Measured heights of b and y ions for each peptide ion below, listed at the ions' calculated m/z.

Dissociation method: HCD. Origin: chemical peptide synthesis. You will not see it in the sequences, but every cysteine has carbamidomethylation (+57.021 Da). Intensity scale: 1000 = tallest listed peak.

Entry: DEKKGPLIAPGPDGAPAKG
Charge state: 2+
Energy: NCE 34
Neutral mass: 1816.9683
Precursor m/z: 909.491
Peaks
204.134 ... 490 = y2
245.077 ... 60 = b2
275.171 ... 110 = y3
372.224 ... 1000 = y4
373.172 ... 80 = b3
443.261 ... 100 = y5
500.283 ... 370 = y6
501.267 ... 230 = b4
558.288 ... 280 = b5
615.310 ... 10 = y7
655.341 ... 20 = b6
688.364 ... 20 = b14 2+
712.362 ... 140 = y8
723.409 ... 120 = y16 2+
768.425 ... 70 = b7
769.384 ... 150 = y9
772.409 ... 20 = b16 2+
787.457 ... 90 = y17 2+
807.928 ... 30 = b17 2+
851.978 ... 50 = y18 2+
866.437 ... 970 = y10
871.975 ... 40 = b18 2+
881.509 ... 220 = b8
937.474 ... 460 = y11
952.546 ... 260 = b9
1049.599 ... 20 = b10
1050.558 ... 80 = y12
1106.620 ... 20 = b11
1163.642 ... 20 = y13
1203.673 ... 20 = b12
1260.695 ... 130 = y14
1317.716 ... 250 = y15
1318.700 ... 140 = b13
1375.722 ... 10 = b14
1445.811 ... 30 = y16
1446.759 ... 90 = b15
$$$$

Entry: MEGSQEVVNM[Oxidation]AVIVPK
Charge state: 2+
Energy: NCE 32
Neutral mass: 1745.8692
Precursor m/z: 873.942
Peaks
147.113 ... 120 = y1
244.166 ... 1000 = y2
261.090 ... 230 = b2
318.112 ... 120 = b3
343.234 ... 290 = y3
405.144 ... 50 = b4
456.318 ... 110 = y4
533.202 ... 40 = b5
555.386 ... 40 = y5
626.424 ... 30 = y6
662.245 ... 80 = b6
761.313 ... 80 = b7
773.459 ... 30 = y7
860.382 ... 40 = b8
887.502 ... 150 = y8
986.570 ... 180 = y9
1085.639 ... 120 = y10
1121.460 ... 30 = b10
1192.497 ... 40 = b11
1214.681 ... 90 = y11
1291.566 ... 30 = b12
1342.740 ... 20 = y12
1404.650 ... 20 = b13
1615.836 ... 10 = y15
$$$$

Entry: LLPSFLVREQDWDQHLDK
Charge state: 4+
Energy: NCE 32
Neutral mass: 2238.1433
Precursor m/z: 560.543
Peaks
147.113 ... 215 = y1
227.175 ... 656 = b2
256.645 ... 54 = y4 2+
262.140 ... 301 = y2
320.674 ... 97 = y5 2+
375.224 ... 226 = y3
378.188 ... 21 = y6 2+
471.227 ... 129 = y7 2+
512.283 ... 194 = y4
523.587 ... 43 = y12 3+
528.741 ... 11 = y8 2+
610.304 ... 215 = y14 3+
639.315 ... 215 = y15 3+
640.341 ... 258 = y5
671.666 ... 936 = y16 3+
735.342 ... 140 = y11 2+
755.368 ... 151 = y6
784.876 ... 441 = y12 2+
841.418 ... 570 = y13 2+
914.952 ... 634 = y14 2+
941.448 ... 172 = y7
958.469 ... 1000 = y15 2+
1006.995 ... 11 = y16 2+
1056.474 ... 32 = y8
1313.576 ... 21 = y10
$$$$

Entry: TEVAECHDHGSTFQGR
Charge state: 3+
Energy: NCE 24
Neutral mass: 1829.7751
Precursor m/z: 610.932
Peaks
231.098 ... 510 = b2
330.166 ... 110 = b3
401.203 ... 20 = b4
445.217 ... 20 = y8 2+
530.246 ... 10 = b5
540.214 ... 30 = b9 2+
571.260 ... 60 = y10 2+
608.315 ... 20 = y5
612.241 ... 10 = b11 2+
651.276 ... 110 = y11 2+
695.347 ... 10 = y6
715.797 ... 180 = y12 2+
751.315 ... 720 = y13 2+
800.850 ... 1000 = y14 2+
865.371 ... 40 = y15 2+
889.427 ... 20 = y8
$$$$

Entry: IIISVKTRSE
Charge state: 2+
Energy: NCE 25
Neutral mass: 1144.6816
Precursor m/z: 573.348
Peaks
148.060 ... 50 = y1
227.175 ... 480 = b2
340.259 ... 90 = b3
360.206 ... 20 = y6 2+
391.194 ... 40 = y3
403.722 ... 150 = y7 2+
427.292 ... 50 = b4
456.305 ... 100 = b8 2+
460.264 ... 1000 = y8 2+
492.241 ... 150 = y4
499.821 ... 50 = b9 2+
516.806 ... 210 = y9 2+
526.360 ... 20 = b5
620.336 ... 260 = y5
719.405 ... 100 = y6
755.503 ... 20 = b7
806.437 ... 360 = y7
919.521 ... 400 = y8
1032.605 ... 10 = y9
$$$$

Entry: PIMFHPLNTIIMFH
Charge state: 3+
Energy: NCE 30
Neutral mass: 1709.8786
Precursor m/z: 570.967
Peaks
156.077 ... 1000 = y1
211.144 ... 530 = b2
303.145 ... 420 = y2
313.660 ... 100 = b5 2+
342.185 ... 140 = b3
362.186 ... 80 = b6 2+
418.728 ... 60 = b7 2+
434.186 ... 310 = y3
475.749 ... 110 = b8 2+
489.253 ... 60 = b4
526.273 ... 270 = b9 2+
543.294 ... 210 = y9 2+
547.270 ... 320 = y4
582.815 ... 110 = b10 2+
611.824 ... 210 = y10 2+
626.312 ... 400 = b5
660.354 ... 90 = y5
685.358 ... 40 = y11 2+
750.878 ... 360 = y12 2+
761.401 ... 80 = y6
807.420 ... 240 = y13 2+
875.444 ... 260 = y7
988.528 ... 40 = y8
1051.539 ... 130 = b9
1085.581 ... 440 = y9
1164.623 ... 80 = b10
$$$$

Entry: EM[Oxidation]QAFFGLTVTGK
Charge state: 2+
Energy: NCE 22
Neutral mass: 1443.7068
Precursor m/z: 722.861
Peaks
147.113 ... 20 = y1
204.134 ... 150 = y2
277.085 ... 200 = b2
305.182 ... 290 = y3
404.250 ... 140 = y4
405.144 ... 110 = b3
476.181 ... 150 = b4
505.298 ... 290 = y5
584.822 ... 110 = y11 2+
618.382 ... 70 = y6
623.249 ... 100 = b5
658.339 ... 50 = y12 2+
675.404 ... 710 = y7
770.318 ... 60 = b6
822.472 ... 1000 = y8
940.423 ... 40 = b8
969.540 ... 860 = y9
1040.578 ... 360 = y10
1140.539 ... 20 = b10
1168.636 ... 370 = y11
1241.587 ... 20 = b11
$$$$

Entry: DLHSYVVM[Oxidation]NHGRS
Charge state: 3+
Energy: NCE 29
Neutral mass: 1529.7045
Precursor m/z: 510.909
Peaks
229.118 ... 56 = b2
366.177 ... 407 = b3
408.693 ... 56 = y7 2+
453.209 ... 93 = b4
458.227 ... 130 = y8 2+
539.759 ... 185 = y9 2+
570.274 ... 56 = y5
583.275 ... 1000 = y10 2+
651.804 ... 389 = y11 2+
816.378 ... 56 = y7
915.447 ... 37 = y8
$$$$

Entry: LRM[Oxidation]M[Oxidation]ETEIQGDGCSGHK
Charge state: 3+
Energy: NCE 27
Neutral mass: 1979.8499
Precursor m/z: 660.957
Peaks
147.113 ... 225 = y1
397.680 ... 100 = b6 2+
409.167 ... 150 = y8 2+
462.202 ... 475 = b7 2+
473.196 ... 150 = y9 2+
518.744 ... 175 = b8 2+
529.738 ... 112 = y10 2+
582.773 ... 150 = b9 2+
645.277 ... 188 = y6
760.304 ... 213 = y7
794.354 ... 88 = b6
817.326 ... 1000 = y8
923.396 ... 562 = b7
945.384 ... 337 = y9
1036.480 ... 238 = b8
1058.468 ... 88 = y10
$$$$